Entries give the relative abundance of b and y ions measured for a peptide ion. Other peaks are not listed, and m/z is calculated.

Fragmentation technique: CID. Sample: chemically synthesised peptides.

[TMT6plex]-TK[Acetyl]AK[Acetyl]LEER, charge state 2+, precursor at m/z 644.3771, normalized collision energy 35
304.162	490	y2
331.218	50	b1
371.737	100	b4^2
433.204	50	y3
492.800	20	b6^2
501.323	140	b2
546.288	170	y4
572.361	150	b3
716.394	80	y5
742.466	549	b4
787.431	280	y6
855.550	400	b5
957.536	200	y7
984.593	999	b6
1113.635	400	b7

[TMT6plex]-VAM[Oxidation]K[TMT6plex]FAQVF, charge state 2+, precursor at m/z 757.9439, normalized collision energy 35
329.239	70	b1
393.213	240	y3
400.276	40	b2
452.788	20	b4^2
526.322	50	b5^2
547.311	40	b3
561.841	130	b6^2
593.828	450	y8^2
611.319	140	y5
625.870	390	b7^2
675.404	999	b8^2
904.569	10	b4
968.577	30	y6
1051.637	40	b5
1115.612	20	y7
1122.675	80	b6
1186.649	60	y8

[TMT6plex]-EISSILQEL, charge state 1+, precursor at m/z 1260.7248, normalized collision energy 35
359.213	30	b1
472.297	110	b2
559.329	130	b3
646.361	300	b4
759.445	529	b5
789.435	10	y7
872.529	629	b6
902.519	10	y8
1000.588	669	b7
1129.630	999	b8

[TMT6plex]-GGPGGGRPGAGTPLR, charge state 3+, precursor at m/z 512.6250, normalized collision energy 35
175.119	120	y1
287.192	30	b1
344.213	70	b2
385.256	999	y3
461.756	10	b9^2
486.303	20	y4
491.283	50	y10^2
497.275	20	b10^2
498.287	480	b4
525.786	80	b11^2
543.325	80	y5
548.305	20	y12^2
555.309	120	b5
576.310	300	b12^2
596.831	80	y13^2
612.330	130	b6
614.362	70	y6
624.836	50	b13^2
625.342	120	y14^2
671.383	100	y7
681.378	460	b14^2
768.436	629	y8